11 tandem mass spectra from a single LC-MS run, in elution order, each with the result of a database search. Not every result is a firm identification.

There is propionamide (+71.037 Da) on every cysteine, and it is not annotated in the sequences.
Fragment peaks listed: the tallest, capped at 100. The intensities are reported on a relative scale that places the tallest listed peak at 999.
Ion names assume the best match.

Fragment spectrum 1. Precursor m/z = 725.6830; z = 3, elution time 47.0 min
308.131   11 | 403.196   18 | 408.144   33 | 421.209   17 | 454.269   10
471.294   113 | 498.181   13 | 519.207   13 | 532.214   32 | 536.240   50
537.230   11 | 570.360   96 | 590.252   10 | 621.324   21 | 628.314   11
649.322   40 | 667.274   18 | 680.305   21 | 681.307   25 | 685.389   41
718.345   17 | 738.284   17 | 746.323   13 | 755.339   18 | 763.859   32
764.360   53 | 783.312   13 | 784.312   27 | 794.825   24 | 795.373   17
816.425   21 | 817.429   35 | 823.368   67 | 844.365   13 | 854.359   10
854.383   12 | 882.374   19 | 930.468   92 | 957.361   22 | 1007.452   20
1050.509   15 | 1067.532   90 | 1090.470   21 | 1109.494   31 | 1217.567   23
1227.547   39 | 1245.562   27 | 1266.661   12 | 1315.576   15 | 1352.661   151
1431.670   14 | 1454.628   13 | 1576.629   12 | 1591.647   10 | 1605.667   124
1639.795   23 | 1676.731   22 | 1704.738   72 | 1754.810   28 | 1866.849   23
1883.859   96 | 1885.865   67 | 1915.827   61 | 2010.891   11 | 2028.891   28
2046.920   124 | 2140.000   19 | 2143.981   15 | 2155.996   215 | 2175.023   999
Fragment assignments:
- b_3-H2O, 403.196
- int(YED), 408.144
- b_3, 421.209
- y_4-NH3, 454.269
- y_4, 471.294
- int(HNMD), 498.181
- b_4-NH3, 519.207
- b_4, 536.240
- y_5, 570.360
- a_5, 621.324
- y_11++, 628.314
- b_5, 649.322
- b_11++, 680.305
- y_6, 685.389
- y_13-NH3++, 755.339
- y_13++, 763.859
- y_13++ M+1, 764.360
- b_13-NH3++, 794.825
- a_6, 795.373
- y_7, 816.425
- b_6, 823.368
- b_14-NH3++, 844.365
- y_8, 930.468
- b_8, 1007.452
- y_9-NH3, 1050.509
- y_9, 1067.532
- a_10, 1217.567
- b_10-H2O, 1227.547
- b_10, 1245.562
- y_12, 1352.661
- b_13, 1605.667
- y_14, 1639.795
- b_14, 1704.738
- y_15, 1754.810
- y_16-NH3, 1866.849
- y_16, 1883.859
- b_16, 1915.827
- b_17-H2O, 2010.891
- b_17, 2028.891
- y_17, 2046.920
- precursor, 2175.023
Assignment: KYEDICPSTHNMDVPNIK (secure)
Bond coverage: 16 of 17; Order not fixed by the main ion series: P15-N16

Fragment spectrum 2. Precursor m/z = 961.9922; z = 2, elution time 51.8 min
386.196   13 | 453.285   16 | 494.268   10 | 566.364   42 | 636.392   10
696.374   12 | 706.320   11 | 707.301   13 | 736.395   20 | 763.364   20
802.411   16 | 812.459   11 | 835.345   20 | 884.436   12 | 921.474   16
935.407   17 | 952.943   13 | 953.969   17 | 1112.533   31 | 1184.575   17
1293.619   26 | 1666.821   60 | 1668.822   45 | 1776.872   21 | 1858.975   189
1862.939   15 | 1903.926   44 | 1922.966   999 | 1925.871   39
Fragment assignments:
- b_5, 453.285
- y_4, 494.268
- b_6, 566.364
- y_6, 736.395
- y_9, 1112.533
- y_11-CH4SO, 1293.619
- y_14, 1666.821
- b_16, 1776.872
- precursor, 1922.966
Assignment: AGKPVICATQM(+15.99)LESM(+15.99)IK (probable)
Bond coverage: 7 of 16; Order not fixed by the main ion series: A1-K3, P4-V5, C7-A8, T9-M11, L12-E13, S14-I16

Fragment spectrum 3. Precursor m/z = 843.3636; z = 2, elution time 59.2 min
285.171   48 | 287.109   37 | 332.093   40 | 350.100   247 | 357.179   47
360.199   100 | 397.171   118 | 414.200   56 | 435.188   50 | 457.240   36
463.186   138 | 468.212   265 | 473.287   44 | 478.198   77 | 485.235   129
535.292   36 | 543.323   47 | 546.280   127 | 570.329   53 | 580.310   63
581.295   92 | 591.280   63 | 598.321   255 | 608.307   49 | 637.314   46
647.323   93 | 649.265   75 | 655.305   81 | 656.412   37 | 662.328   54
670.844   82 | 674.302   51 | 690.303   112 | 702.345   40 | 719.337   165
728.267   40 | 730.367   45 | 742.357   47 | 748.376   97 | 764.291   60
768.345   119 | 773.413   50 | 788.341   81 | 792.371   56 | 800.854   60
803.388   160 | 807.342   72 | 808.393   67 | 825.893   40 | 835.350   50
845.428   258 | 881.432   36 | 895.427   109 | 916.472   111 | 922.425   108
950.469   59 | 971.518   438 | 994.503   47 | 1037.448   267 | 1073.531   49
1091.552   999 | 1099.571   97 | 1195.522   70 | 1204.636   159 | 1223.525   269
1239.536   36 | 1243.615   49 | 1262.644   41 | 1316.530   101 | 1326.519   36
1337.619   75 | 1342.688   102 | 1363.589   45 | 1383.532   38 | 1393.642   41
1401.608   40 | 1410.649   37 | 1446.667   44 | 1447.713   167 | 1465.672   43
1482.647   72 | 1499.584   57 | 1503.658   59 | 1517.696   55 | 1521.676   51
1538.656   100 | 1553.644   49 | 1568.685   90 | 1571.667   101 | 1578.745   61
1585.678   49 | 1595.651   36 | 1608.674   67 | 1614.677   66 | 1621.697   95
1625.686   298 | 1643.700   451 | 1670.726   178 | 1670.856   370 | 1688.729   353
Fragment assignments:
- b_3-H2O, 332.093
- b_3, 350.100
- y_4, 360.199
- a_4, 435.188
- b_4, 463.186
- y_5, 473.287
- y_6, 647.323
- b_5, 649.265
- y_7-H2O, 730.367
- y_7, 748.376
- b_6, 764.291
- y_8, 922.425
- y_9, 1037.448
- y_10, 1223.525
- b_10, 1326.519
- b_11, 1383.532
- y_13-NH3, 1553.644
Assignment: DSM(+15.99)IWDCTCIGAGR (secure)
Bond coverage: 9 of 13; Order not fixed by the main ion series: D1-M3, A12-R14

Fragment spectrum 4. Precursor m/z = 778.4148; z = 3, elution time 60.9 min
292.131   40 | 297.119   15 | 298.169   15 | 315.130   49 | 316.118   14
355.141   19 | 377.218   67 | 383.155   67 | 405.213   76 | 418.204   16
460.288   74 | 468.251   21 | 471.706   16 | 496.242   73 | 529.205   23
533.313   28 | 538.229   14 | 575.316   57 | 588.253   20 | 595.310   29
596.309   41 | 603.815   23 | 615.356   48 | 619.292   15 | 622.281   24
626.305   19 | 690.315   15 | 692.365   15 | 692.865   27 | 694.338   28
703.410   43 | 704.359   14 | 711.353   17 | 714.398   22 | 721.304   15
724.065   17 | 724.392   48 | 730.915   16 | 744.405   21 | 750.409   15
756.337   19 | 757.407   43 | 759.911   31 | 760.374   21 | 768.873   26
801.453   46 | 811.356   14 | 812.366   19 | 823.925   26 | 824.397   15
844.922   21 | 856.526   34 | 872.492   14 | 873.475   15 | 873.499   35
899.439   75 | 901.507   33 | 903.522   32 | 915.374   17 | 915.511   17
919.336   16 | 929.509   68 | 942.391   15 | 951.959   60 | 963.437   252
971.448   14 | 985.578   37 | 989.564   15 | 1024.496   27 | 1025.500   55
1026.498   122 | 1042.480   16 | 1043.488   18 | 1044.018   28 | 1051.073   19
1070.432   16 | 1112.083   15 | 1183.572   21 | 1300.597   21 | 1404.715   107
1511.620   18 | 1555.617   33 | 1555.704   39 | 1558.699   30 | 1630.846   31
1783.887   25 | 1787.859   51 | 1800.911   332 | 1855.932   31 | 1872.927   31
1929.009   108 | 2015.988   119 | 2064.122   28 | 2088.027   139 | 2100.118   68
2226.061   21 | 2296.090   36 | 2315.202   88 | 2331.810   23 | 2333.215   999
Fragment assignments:
- b_3, 292.131
- a_4, 377.218
- b_4, 405.213
- y_4, 460.288
- b_5, 533.313
- y_5, 575.316
- int(PGELPT), 595.310
- y_10++, 603.815
- y_6, 703.410
- y_14++, 823.925
- y_8, 903.522
- b_9, 929.509
- y_12, 1404.715
- y_16-NH3, 1783.887
- y_16, 1800.911
- b_17-H2O, 1855.932
- y_17, 1929.009
- precursor, 2333.215
Assignment: YAGLKPGELPTCESLKDTIAR (secure)
Bond coverage: 10 of 20; Order not fixed by the main ion series: Y1-G3, P6-G7, E8-L9, P10-T11, C12-E13, S14-L15, T18-R21

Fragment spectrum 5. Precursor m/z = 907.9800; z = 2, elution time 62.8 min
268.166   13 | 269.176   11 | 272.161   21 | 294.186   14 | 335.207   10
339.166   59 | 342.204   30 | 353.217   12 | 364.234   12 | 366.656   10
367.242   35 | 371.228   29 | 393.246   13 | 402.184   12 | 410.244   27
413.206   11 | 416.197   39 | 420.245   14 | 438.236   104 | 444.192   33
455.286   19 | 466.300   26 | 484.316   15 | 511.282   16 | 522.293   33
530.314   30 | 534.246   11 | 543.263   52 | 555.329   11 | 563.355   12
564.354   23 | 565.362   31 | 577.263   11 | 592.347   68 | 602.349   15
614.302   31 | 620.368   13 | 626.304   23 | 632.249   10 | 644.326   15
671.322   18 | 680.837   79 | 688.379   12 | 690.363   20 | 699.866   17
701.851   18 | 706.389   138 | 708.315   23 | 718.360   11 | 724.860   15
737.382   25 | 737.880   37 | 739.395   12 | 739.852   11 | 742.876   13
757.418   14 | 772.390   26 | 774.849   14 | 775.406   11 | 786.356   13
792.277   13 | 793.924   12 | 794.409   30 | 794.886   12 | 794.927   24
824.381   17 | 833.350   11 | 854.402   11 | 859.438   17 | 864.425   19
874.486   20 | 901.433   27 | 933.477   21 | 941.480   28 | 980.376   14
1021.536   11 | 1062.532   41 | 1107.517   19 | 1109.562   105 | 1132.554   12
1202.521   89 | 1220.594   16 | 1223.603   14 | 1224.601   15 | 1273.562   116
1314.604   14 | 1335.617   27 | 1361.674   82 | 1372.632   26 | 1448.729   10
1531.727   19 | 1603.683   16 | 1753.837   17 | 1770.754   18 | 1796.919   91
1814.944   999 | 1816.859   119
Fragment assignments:
- b_3, 342.204
- y_4, 420.245
- b_4, 455.286
- b_9++, 511.282
- a_5, 564.354
- b_5, 592.347
- y_6-H2O, 602.349
- y_6, 620.368
- y_12++, 680.837
- b_6-H2O, 688.379
- b_6, 706.389
- b_13-H2O++, 724.860
- y_13++, 737.382
- y_13++ M+1, 737.880
- b_14-H2O++, 775.406
- y_14++, 793.924
- y_7, 794.409
- b_8, 874.486
- y_8, 941.480
- b_9, 1021.536
- y_10, 1109.562
- y_11, 1223.603
- y_11 M+1, 1224.601
- b_13-H2O, 1448.729
- precursor, 1814.944
Assignment: VELLHNPAFCSLATTK (secure)
Bond coverage: 9 of 15; Order not fixed by the main ion series: V1-E2, P7-A8, S11-L12, A13-K16

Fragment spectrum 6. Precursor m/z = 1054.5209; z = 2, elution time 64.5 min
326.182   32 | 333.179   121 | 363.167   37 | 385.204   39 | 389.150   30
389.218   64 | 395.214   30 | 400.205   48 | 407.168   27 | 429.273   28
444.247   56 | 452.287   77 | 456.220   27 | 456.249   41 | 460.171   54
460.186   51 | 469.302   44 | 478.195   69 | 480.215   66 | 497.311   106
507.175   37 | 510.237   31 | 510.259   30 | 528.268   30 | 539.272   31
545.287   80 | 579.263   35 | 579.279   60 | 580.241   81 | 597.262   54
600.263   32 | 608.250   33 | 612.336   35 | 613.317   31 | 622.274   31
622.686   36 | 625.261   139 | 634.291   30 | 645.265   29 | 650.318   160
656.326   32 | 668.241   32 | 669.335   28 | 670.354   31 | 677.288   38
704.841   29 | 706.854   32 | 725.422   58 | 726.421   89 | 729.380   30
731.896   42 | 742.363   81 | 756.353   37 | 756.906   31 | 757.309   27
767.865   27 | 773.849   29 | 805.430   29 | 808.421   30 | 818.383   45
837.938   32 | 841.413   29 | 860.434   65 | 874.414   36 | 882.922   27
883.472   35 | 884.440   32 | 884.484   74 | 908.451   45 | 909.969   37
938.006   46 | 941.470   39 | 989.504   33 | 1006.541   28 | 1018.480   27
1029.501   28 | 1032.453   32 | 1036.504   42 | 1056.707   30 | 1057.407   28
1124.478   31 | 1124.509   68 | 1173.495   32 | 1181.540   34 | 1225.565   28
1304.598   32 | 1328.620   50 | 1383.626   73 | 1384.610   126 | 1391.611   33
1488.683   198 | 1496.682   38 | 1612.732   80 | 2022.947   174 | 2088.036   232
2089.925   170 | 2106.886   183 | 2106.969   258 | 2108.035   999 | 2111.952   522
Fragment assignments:
- y_3, 333.179
- y_4, 480.215
- b_6, 497.311
- y_5, 579.279
- b_7, 612.336
- y_6, 650.318
- b_8, 725.422
- y_17-NH3++, 882.922
- b_10, 883.472
- y_10, 1124.509
- y_11, 1225.565
- y_13, 1383.626
- y_14, 1496.682
- precursor, 2108.035
Assignment: GAVVGIDLGTTNSCVAVM(+15.99)EGK (probable)
Bond coverage: 9 of 20; Order not fixed by the main ion series: G1-I6, G9-T10, N12-V15, E19-K21

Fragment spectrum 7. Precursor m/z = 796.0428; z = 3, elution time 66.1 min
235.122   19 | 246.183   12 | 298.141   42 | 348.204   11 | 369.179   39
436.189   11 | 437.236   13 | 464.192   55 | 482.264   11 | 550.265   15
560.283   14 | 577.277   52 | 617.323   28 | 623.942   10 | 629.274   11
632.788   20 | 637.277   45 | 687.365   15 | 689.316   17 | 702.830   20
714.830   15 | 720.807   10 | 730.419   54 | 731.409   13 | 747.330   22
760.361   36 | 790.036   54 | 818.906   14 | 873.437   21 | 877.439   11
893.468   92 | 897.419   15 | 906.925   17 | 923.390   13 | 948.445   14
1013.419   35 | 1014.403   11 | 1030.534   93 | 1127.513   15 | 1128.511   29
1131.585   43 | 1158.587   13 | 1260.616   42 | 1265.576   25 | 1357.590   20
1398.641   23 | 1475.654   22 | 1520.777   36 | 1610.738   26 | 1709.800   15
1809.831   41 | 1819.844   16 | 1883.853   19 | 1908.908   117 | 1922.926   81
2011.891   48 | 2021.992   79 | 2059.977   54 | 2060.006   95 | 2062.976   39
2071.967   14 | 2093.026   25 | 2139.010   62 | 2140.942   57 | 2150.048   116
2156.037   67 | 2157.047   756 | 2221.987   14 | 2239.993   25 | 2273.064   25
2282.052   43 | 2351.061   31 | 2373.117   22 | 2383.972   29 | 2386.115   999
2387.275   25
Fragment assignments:
- int(PH), 235.122
- y_2, 246.183
- int(PHL), 348.204
- b_4, 464.192
- b_5, 577.277
- y_5, 617.323
- int(PHLCD), 637.277
- y_11++, 687.365
- y_6, 730.419
- b_12++, 747.330
- precursor-H2O+++, 790.036
- y_7, 893.468
- b_8, 1013.419
- y_8, 1030.534
- y_18-H2O++, 1127.513
- y_9, 1131.585
- y_10, 1260.616
- b_12-H2O, 1475.654
- y_12, 1520.777
- y_14, 1809.831
- b_15, 1883.853
- y_15, 1922.926
- y_16, 2059.977
- y_17-H2O, 2139.010
- b_17, 2140.942
- y_17, 2157.047
- b_18-H2O, 2221.987
- b_18, 2239.993
- precursor, 2386.115
Assignment: NDPHLCDFIETHYLNEQVK (secure)
Bond coverage: 15 of 18; Order not fixed by the main ion series: N1-D2, C6-D7, E16-Q17

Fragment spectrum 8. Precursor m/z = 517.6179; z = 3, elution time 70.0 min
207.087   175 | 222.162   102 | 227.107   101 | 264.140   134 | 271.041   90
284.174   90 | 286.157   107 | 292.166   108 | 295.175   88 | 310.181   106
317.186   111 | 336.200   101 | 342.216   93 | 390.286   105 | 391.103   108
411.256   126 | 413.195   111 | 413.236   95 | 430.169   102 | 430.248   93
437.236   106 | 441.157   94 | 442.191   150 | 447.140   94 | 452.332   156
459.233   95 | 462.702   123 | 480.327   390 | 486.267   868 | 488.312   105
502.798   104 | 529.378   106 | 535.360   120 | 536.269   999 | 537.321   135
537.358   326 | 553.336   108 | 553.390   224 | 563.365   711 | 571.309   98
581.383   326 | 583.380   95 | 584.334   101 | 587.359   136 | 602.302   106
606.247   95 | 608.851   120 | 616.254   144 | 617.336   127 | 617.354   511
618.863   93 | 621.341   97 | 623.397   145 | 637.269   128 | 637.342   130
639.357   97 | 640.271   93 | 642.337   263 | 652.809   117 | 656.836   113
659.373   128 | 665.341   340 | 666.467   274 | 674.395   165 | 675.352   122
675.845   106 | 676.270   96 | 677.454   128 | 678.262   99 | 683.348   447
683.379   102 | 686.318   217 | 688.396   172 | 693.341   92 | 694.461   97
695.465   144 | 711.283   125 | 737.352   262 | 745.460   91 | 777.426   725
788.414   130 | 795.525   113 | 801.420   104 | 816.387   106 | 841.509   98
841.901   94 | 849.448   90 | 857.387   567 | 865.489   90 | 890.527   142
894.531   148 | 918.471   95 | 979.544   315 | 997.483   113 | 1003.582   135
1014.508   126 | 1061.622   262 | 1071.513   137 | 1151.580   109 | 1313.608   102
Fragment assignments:
- y_2-H2O, 292.166
- y_2, 310.181
- a_4, 452.332
- b_4, 480.327
- y_4, 536.269
- b_5-H2O, 563.365
- b_5, 581.383
- b_10++, 621.341
- y_5-H2O, 665.341
- a_6, 666.467
- y_5, 683.348
- b_6, 694.461
- y_6, 857.387
- y_8, 1071.513
Assignment: RIPLTICFPEYK (secure)
Bond coverage: 6 of 11; Order not fixed by the main ion series: R1-L4, P9-E10, Y11-K12

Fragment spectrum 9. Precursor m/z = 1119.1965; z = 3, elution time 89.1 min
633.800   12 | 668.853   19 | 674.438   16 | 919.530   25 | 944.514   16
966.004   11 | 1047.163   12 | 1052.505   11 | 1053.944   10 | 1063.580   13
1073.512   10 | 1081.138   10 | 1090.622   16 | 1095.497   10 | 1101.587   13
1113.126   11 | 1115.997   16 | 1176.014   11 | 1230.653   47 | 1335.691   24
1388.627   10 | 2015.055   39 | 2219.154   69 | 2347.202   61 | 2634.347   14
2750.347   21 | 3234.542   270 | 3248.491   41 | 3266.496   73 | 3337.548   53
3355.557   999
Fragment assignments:
- y_6, 674.438
- y_9, 919.530
- y_30+++, 1047.163
- y_11, 1063.580
- y_23-NH3++, 1101.587
- y_25++, 1230.653
- y_15, 1335.691
- y_21, 2015.055
- y_23, 2219.154
- y_24, 2347.202
- y_26, 2634.347
- precursor, 3355.557
Assignment: ESESCDCLQGFQLTHSLGGGTGSGMGTLLISK (probable)
Bond coverage: 10 of 31; Order not fixed by the main ion series: E1-S2, E3-D6, G10-F11, Q12-L17, G18-T21, G22-S23, G24-G26, T27-K32

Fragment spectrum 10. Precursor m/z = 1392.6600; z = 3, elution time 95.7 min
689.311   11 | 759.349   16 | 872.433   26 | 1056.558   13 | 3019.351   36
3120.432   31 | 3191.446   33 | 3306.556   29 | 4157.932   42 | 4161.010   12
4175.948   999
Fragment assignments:
- b_7, 759.349
- b_8, 872.433
- b_10, 1056.558
- y_26, 3019.351
- y_27, 3120.432
- y_28, 3191.446
- precursor, 4175.948
Assignment: ACLQNSAIIATPEQLQAAYEDGFHQCDAGWLADQTVR (uncertain)

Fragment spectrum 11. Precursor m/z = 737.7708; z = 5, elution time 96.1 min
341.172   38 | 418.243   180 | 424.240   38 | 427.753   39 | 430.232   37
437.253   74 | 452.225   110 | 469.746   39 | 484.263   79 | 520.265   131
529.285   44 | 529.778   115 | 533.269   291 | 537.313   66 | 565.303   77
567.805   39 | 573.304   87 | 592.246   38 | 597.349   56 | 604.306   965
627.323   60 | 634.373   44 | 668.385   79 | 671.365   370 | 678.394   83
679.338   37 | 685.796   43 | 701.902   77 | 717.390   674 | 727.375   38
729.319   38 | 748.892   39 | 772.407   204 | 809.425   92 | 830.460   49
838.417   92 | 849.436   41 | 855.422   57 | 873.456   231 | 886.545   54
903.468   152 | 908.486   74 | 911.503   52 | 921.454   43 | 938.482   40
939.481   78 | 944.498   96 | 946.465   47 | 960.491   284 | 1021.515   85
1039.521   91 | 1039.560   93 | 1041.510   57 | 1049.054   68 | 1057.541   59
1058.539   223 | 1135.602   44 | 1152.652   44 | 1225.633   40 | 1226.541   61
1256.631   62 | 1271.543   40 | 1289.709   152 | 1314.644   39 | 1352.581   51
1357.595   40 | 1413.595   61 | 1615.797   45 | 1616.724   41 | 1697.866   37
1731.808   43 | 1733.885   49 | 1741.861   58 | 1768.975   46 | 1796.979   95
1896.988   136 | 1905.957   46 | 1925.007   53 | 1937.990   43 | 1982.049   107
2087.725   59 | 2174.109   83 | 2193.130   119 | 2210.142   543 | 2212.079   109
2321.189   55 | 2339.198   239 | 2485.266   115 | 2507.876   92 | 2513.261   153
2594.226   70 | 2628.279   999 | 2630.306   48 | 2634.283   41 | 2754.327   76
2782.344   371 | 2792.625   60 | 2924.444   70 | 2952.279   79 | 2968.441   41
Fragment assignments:
- y_4, 418.243
- b_9++, 427.753
- b_5, 484.263
- y_10-H2O++, 520.265
- y_5, 533.269
- b_6, 597.349
- y_6, 604.306
- b_7, 668.385
- b_14++, 701.902
- y_7, 717.390
- y_13-NH3++, 729.319
- b_16++, 830.460
- b_23+++, 838.417
- y_8, 903.468
- b_10, 911.503
- y_9, 960.491
- y_10-H2O, 1039.521
- b_11, 1039.560
- y_10, 1057.541
- b_12, 1152.652
- b_13, 1289.709
- b_24++, 1314.644
- a_17, 1768.975
- b_17, 1796.979
- b_21-H2O, 2193.130
- b_22-H2O, 2321.189
- b_22, 2339.198
- a_23, 2485.266
- b_23, 2513.261
- b_24, 2628.279
- b_26, 2782.344
- b_27, 2968.441
Assignment: RQGAALASVGQLHLAWHEGLDQCDPGWLADGSVR (secure)
Bond coverage: 20 of 33; Order not fixed by the main ion series: R1-A5, S8-V9, A15-W16, E18-Q22, G31-R34
Looks chimeric with: NSLHLLMETLNATTPHYVR/3 at m/z 737.39, with y_3 437.253, b_4 452.225, y_5 671.365, b_6 678.394, y_6 772.407, y_7 873.456, b_8 938.482, y_8 944.498, y_9 1058.539

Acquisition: The sample comes from Homo sapiens. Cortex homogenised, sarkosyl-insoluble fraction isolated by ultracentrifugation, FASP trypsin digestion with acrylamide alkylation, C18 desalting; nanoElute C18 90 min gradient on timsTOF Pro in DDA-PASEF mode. Sample details: material: cerebral cortex; clinical group: Alzheimer disease; extract: sarkosyl-insoluble fraction. Proteolysis was carried out with trypsin. These spectra were measured on timsTOF Pro.